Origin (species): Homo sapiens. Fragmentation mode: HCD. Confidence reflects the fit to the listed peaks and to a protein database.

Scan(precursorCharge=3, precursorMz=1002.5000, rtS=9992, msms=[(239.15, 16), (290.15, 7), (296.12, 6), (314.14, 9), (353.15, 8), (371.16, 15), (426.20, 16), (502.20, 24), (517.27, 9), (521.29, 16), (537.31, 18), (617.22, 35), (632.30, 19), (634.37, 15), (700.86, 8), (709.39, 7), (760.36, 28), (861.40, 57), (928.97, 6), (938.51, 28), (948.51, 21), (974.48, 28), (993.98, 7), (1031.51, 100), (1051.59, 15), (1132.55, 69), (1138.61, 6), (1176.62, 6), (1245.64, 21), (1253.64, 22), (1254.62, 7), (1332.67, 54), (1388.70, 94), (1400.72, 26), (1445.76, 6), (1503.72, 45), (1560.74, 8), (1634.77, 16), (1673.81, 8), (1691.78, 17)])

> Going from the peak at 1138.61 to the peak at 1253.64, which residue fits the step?
Observed difference: 115.03. Matching residue: aspartate (D). Residue mass: 115.03.

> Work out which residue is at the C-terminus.
Residue: arginine (R).

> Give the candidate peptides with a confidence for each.
VRPEINTQLSDFC(cam)ISLTGITQDQVDR (confidence 99%)

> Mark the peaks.
290.15 → y2
517.27 → y4
632.30 → y5
760.36 → y6
861.40 → y7
974.48 → y8
1031.51 → y9
1132.55 → y10
1245.64 → y11
1332.67 → y12
1445.76 → y13
709.39 → b6
938.51 → b8
1051.59 → b9
1138.61 → b10
1253.64 → b11
1400.72 → b12
700.86 → b12^2+
1560.74 → b13
1673.81 → b14
239.15 → b2-NH3
928.97 → b16-NH3^2+

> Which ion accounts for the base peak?
m/z 1031.51 is assigned as y9, that is, the last 9 residues (GITQDQVDR), charge 1+.

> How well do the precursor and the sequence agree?
Taking 1002.5047 as the calculated m/z, the error equals -4.7 ppm.

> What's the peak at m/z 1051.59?
The m/z 1051.59 peak is b9, meaning the first 9 residues (VRPEINTQL), charge 1+.

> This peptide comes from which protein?
3'-5' exoribonuclease 1 (ERI1, Q8IV48), residues 174 to 199.